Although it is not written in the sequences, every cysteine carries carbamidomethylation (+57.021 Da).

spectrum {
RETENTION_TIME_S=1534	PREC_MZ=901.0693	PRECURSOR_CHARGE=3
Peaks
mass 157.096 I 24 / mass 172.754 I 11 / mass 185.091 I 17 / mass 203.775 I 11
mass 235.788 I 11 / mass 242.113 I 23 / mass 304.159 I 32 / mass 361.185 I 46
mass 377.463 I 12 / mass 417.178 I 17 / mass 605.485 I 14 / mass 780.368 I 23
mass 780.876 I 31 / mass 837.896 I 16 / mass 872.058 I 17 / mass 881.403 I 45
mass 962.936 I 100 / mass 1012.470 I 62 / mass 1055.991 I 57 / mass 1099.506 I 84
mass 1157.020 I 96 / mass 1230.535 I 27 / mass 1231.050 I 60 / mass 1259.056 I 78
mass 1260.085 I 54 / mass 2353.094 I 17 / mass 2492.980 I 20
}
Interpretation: SPGFDSSVYSDLCEATEAVRPEER
Match probability: 90%
Modifications: only the fixed ones | Molecular formula: C113H173N31O44S | Monoisotopic mass: 2700.1973 Da | Precursor error: -4.2 ppm | Bonds covered: 12 of 23 | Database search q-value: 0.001 | From protein: ADAMTS-like protein 2 (Adamtsl2, Q7TSK7) | Peptide ends: one end was not made by the enzyme | Order not fixed by the main ion series: L12-E22, E23-R24
Interpreted peaks:
157.096 → a2
185.091 → b2
242.113 → b3
304.159 → y2
417.178 → PGFD internal
780.368 → y13 2+
780.876 → y13 2+ M+1
837.896 → y14 2+
872.058 → y23 3+
881.403 → y15 2+
962.936 → y16 2+
1012.470 → y17 2+
1055.991 → y18 2+
1099.506 → y19 2+
1157.020 → y20 2+
1230.535 → y21 2+
1259.056 → y22 2+

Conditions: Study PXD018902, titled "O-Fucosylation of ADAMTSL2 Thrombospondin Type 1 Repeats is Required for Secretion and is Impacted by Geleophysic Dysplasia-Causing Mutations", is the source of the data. Sample source (organism): Mus musculus. The digestion used trypsin. How were the spectra acquired? On Q Exactive, using HCD.